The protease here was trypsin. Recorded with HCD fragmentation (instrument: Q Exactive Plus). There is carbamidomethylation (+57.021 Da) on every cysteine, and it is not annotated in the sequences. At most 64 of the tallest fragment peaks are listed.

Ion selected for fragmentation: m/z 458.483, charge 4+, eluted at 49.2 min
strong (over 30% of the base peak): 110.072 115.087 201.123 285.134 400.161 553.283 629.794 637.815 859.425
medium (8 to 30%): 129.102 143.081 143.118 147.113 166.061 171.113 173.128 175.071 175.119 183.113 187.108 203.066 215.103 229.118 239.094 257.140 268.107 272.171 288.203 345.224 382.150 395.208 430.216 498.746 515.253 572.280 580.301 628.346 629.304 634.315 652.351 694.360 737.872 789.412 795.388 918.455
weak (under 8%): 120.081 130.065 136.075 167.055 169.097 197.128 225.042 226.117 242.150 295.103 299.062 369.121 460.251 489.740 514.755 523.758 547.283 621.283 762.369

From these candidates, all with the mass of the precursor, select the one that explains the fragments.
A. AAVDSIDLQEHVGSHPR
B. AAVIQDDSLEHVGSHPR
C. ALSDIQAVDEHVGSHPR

Select A (AAVDSIDLQEHVGSHPR). A count of matched b and y ions gives 15 for A, 10 for B and 7 for C.

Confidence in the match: very strong, 99%
Identified fragments:
ion	m/z
H immonium	110.072
a2	115.087
b2	143.081
y1	175.119
b3	242.150
y2	272.171
y7(2+)	395.208
y9-H2O(2+)	514.755
y9(2+)	523.758
y5	553.283
y10(2+)	580.301
y11-NH3(2+)	629.304
y11(2+)	637.815
y6	652.351
y12(2+)	694.360
y13(2+)	737.872
y7	789.412
y14(2+)	795.388
y8	918.455